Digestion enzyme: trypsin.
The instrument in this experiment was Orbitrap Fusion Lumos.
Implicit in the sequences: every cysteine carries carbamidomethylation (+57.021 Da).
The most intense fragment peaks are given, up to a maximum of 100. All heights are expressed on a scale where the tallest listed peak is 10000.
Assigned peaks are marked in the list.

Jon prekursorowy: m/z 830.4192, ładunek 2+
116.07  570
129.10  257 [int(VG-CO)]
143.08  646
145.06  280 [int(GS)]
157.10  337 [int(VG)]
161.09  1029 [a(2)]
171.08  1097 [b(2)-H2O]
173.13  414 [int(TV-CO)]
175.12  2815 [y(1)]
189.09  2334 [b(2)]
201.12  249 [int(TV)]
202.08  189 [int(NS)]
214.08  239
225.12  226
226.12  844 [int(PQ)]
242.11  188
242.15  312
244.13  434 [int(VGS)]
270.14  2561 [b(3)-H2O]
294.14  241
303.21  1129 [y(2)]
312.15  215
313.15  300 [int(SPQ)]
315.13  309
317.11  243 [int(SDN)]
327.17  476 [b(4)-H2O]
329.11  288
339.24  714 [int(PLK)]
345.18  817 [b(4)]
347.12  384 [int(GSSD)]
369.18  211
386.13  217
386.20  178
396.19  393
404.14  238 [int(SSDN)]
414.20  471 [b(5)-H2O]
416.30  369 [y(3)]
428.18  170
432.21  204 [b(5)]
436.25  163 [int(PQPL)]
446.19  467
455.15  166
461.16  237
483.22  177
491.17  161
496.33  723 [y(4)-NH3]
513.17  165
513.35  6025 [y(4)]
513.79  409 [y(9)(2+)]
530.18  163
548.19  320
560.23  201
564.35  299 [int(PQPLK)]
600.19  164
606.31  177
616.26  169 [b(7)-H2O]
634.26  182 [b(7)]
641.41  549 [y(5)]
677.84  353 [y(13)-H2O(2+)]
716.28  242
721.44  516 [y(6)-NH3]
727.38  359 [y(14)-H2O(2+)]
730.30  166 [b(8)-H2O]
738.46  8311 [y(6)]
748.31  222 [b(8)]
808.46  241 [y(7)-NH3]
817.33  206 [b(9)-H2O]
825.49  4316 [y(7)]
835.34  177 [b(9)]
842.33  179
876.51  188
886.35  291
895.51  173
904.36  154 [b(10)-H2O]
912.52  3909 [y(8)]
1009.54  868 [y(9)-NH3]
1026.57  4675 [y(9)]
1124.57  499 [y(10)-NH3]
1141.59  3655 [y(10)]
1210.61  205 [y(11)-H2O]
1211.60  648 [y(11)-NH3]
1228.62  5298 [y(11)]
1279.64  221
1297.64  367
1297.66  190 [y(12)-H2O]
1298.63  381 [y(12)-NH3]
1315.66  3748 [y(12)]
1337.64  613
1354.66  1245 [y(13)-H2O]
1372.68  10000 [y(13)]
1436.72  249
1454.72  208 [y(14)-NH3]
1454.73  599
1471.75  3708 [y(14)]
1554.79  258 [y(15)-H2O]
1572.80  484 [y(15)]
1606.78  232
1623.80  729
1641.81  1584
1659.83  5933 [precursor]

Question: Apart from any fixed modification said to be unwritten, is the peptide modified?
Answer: No, none to report.

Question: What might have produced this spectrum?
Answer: STVGSSDNSSPQPLKR, 99%

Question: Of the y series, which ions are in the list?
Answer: y1, y2, y3, y4, y5, y6, y7, y8, y9, y10, y11, y12, y13, y14 and y15.